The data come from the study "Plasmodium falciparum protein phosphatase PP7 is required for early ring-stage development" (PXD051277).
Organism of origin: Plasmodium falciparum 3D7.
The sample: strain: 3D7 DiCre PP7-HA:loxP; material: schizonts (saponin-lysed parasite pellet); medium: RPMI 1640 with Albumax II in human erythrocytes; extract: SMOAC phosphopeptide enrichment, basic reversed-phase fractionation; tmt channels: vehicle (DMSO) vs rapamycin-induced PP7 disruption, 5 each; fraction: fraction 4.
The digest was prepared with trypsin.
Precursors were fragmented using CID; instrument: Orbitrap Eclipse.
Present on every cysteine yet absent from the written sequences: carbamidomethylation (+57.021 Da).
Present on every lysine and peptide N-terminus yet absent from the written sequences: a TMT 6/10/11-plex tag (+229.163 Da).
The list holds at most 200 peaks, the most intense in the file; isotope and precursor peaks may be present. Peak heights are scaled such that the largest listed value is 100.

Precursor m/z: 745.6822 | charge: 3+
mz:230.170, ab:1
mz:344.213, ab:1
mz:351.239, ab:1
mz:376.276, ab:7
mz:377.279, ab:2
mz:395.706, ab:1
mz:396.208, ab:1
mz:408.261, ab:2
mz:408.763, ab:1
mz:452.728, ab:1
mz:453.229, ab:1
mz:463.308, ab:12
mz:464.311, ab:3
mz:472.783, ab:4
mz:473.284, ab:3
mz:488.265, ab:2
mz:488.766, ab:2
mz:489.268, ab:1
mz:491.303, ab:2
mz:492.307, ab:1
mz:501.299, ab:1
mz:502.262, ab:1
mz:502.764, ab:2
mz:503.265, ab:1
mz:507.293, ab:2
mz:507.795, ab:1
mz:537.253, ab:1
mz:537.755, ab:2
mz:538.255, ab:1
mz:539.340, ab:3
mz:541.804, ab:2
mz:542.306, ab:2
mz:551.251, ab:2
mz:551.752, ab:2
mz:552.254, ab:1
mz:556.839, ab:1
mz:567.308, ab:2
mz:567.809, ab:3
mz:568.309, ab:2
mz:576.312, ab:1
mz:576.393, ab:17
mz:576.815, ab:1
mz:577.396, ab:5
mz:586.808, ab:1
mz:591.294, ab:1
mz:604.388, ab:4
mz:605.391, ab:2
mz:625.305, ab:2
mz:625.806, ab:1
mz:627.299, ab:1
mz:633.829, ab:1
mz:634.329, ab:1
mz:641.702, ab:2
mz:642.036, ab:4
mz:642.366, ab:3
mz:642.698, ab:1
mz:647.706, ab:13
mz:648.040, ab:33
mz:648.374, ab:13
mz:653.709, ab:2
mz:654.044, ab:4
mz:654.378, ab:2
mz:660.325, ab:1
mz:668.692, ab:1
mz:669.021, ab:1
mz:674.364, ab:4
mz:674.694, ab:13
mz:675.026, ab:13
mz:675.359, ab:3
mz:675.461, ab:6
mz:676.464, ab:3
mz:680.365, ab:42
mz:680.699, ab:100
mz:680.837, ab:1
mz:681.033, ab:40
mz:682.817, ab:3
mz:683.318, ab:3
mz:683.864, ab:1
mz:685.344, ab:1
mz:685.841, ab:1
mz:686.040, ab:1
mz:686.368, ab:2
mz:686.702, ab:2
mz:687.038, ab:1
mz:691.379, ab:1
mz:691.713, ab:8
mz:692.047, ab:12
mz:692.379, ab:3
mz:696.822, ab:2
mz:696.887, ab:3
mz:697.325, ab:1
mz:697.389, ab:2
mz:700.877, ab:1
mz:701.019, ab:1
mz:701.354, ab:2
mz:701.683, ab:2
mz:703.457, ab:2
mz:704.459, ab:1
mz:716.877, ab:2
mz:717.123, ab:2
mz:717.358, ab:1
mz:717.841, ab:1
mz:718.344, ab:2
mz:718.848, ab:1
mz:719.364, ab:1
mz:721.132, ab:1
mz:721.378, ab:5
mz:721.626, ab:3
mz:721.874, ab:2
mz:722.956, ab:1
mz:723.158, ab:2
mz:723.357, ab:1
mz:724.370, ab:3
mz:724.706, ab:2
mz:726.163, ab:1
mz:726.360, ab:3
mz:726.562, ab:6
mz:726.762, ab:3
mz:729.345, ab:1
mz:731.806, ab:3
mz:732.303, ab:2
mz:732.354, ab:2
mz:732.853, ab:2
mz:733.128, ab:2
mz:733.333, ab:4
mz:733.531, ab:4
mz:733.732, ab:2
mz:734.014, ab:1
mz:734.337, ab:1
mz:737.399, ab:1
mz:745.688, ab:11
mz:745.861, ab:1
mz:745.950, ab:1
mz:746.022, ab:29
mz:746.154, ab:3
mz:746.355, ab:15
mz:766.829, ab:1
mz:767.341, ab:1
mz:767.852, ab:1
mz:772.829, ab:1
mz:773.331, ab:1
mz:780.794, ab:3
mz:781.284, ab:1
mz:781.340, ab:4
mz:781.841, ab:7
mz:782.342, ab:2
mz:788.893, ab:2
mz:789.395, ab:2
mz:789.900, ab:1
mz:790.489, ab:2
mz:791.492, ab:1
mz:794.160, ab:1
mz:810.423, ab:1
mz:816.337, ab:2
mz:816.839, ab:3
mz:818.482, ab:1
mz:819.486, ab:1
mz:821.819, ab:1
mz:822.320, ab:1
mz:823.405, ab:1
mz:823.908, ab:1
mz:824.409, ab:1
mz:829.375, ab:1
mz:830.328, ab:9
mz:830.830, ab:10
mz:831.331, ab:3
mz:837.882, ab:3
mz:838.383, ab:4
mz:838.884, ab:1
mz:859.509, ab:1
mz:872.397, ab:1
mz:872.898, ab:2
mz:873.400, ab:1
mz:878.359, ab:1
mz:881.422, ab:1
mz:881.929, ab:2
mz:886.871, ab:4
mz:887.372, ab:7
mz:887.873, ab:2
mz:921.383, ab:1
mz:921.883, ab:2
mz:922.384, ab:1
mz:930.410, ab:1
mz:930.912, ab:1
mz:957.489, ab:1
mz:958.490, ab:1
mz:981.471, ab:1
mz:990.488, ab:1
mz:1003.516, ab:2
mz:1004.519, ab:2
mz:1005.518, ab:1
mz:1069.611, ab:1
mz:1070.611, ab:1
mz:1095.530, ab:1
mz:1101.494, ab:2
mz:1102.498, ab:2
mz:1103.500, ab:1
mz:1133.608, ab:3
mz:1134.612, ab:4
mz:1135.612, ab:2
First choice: NKNES[Phospho]S[Phospho]S[Phospho]DVLSK (0.99)
Modified residues: phosphorylation on S5, phosphorylation on S6 and phosphorylation on S7
Mass error: +0.2 ppm
Matched intensity: 28%
Cleavages seen: 10 of 11
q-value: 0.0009
Source protein: Serine/arginine-rich splicing factor 4 (PF3D7_1022400, Q8IJI0)
Organism: Plasmodium falciparum
Neutral mass: 2234.025 Da
Marked peaks:
230.170  intact tag
344.213  b1
351.239  b2 2+
376.276  y1
377.279  y1 iso1
408.261  b3 2+
408.763  b3 2+ iso1
463.308  y2
464.311  y2 iso1
472.783  b4 2+
473.284  b4 2+ iso1
507.293  b5-H3PO4 2+
507.795  b5-H3PO4 2+ iso1
576.393  y3
577.396  y3 iso1
675.461  y4
676.464  y4 iso1
731.806  b8-H3PO4 2+
732.303  b8-H3PO4 2+ iso1
745.688  precursor 3+
746.022  precursor 3+ iso1
746.355  precursor 3+ iso2
780.794  b8 2+
781.340  b9-H3PO4 2+
781.841  b9-H3PO4 2+ iso1
782.342  b9-H3PO4 2+ iso2
790.489  y5
791.492  y5 iso1
821.819  b9-NH3 2+
822.320  b9-NH3 2+ iso1
830.328  b9 2+
830.830  b9 2+ iso1
831.331  b9 2+ iso2
837.882  b10-H3PO4 2+
838.383  b10-H3PO4 2+ iso1
838.884  b10-H3PO4 2+ iso2
859.509  y6-H3PO4
878.359  b10-NH3 2+
886.871  b10 2+
887.372  b10 2+ iso1
887.873  b10 2+ iso2
921.383  b11-H2O 2+
921.883  b11-H2O 2+ iso1
922.384  b11-H2O 2+ iso2
957.489  y6
958.490  y6 iso1